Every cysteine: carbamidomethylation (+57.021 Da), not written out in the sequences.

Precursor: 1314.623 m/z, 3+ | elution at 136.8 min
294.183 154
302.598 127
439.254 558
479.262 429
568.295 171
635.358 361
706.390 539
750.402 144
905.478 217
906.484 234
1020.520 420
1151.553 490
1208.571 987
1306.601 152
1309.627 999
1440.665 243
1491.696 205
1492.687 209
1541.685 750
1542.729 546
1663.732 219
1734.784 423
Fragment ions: 294.18 is y2, 439.25 is int(PLLD), 479.26 is y4, 568.30 is int(PLLDE), 635.36 is y6, 706.39 is y7, 905.48 is y9, 906.48 is y9 isotope, 1020.52 is y10, 1151.55 is y11, 1208.57 is y12, 1309.63 is y13, 1440.67 is y14, 1491.70 is b12, 1492.69 is b12 isotope, 1541.69 is y15, 1663.73 is b14, 1734.78 is b15
Best hit: GYVSFKPNPEWWGDAPLLDEVTMTGMDAQAGVNAFK
ID confidence: very likely
Modifications: none; Molecular formula: C179H261N43O54S2; Calculated monoisotopic mass: 3940.8440 Da; Backbone bonds with an ion: 14 of 35; Observed mass: 3940.847 Da; Order taken from the database: G1-W12, G13-D14, P16-V21, A28-Q29, G31-V32, N33-A34, F35-K36

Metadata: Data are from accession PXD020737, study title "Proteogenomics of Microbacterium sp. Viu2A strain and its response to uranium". Sample from Microbacterium sp. Digestion: trypsin. Analysis was carried out on Q Exactive HF.